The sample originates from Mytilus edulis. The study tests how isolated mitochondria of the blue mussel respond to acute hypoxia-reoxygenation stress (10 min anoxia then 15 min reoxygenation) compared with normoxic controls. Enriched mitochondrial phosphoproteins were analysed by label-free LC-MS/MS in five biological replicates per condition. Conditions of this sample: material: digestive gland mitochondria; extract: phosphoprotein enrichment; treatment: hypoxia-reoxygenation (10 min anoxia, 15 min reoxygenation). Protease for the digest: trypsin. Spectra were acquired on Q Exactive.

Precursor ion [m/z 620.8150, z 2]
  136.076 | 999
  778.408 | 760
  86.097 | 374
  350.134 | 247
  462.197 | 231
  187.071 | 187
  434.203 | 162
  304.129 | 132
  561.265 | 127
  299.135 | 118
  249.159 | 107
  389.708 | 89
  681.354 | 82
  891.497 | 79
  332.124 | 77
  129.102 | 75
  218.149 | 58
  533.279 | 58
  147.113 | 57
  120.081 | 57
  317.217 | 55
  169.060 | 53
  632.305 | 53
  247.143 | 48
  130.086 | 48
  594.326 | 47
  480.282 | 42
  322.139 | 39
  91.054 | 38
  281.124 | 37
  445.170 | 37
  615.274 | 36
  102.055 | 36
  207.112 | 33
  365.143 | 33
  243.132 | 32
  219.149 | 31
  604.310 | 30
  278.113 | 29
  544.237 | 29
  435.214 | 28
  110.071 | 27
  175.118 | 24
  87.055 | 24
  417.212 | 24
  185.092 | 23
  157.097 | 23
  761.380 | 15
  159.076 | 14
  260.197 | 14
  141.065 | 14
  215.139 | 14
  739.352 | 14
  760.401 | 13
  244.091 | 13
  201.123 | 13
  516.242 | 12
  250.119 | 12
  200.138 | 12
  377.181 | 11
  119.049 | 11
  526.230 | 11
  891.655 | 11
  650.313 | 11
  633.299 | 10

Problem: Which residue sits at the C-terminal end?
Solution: K, that is, lysine.

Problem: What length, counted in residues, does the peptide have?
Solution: The peptide is 11 residues long.

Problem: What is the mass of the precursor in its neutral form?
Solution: Applying (m/z − 1.00728) × 2 yields 1239.615 Da.

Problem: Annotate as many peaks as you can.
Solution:
y1 +K 147.11
y2 +A 218.15
y3 +V 317.22
y4 +Y 480.28
y5 +N 594.33
y6 +S 681.35
y7 +P 778.41
y7 2+ 389.71
y8 +I 891.50
b2 +EG 187.07
b3 +Y 350.13
y1-H2O 129.10
y1-NH3 130.09
y2-H2O 200.14
y2-NH3 201.12
y7-H2O 760.40
y7-NH3 761.38
b2-H2O 169.06
b3-H2O 332.12
a1 102.06
a2 159.08
a3 322.14
int(PS-CO) 157.10
int(PS) 185.09
int(NY-CO) 250.12
int(NY) 278.11
int(PSN-H2O) 281.12
int(PSN) 299.14
int(SNY) 365.14
int(NYV) 377.18
int(PSNY) 462.20
int(PSNYV) 561.27
int(PSNYVA) 632.31
immonium L/I 86.10
immonium N 87.06
immonium Y 136.08

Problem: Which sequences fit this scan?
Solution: EGYIPSNYVAK
Assignment confidence: 99%
Other possibilities: n/a

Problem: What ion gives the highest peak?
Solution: The peak at m/z 136.076 is assigned to immonium Y, which represents the immonium ion of tyrosine.

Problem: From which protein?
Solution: Tyrosine-protein kinase (MEDL_67357, A0A8S3VDI7), residues 119 to 129.

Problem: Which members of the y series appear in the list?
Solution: y1, y2, y3, y4, y5, y6, y7 and y8.